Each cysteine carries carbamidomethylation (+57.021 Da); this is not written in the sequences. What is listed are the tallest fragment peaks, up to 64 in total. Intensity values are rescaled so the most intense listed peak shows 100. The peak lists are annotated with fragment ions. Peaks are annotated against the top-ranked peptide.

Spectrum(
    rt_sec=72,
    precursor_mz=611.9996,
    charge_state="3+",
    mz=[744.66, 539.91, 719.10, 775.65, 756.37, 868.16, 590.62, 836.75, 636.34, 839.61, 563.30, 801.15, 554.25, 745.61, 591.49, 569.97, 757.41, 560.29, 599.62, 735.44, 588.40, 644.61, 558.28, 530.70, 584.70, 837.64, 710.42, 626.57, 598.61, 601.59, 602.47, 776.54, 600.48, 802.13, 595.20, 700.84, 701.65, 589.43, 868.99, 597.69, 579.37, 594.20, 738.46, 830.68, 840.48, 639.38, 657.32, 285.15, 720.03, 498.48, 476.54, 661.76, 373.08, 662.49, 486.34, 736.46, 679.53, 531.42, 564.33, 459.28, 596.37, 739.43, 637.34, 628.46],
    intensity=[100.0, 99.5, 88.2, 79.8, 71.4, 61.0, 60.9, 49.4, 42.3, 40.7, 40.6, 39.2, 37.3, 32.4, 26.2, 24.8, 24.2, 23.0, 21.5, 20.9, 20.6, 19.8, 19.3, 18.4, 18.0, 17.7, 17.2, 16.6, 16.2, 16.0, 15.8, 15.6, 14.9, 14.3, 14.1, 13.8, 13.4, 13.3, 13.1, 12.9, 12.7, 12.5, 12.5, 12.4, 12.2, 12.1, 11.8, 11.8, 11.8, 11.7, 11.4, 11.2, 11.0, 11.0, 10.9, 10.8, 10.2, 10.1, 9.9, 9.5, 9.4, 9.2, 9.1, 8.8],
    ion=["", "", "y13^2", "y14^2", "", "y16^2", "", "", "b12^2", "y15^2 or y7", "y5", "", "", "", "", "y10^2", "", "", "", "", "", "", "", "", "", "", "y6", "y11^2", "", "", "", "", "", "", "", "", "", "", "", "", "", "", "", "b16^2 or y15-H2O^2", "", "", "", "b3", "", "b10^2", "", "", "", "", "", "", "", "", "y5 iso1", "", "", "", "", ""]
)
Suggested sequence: VGQINALSVIEFPGHPR (99%)
Molecular formula: C83H132N24O23; Monoisotopic mass: 1832.9897 Da; Error: -6.9 ppm; Backbone bonds with an ion: 8 of 16; Stretches of unproven order: G2-Q3, N5-A6, S8-I10, P13-R17

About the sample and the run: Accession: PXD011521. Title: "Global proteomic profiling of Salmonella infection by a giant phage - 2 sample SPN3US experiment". The protease here was trypsin. Acquisition instrument: LTQ Orbitrap Velos. Fragment tolerance: 0.5 m/z.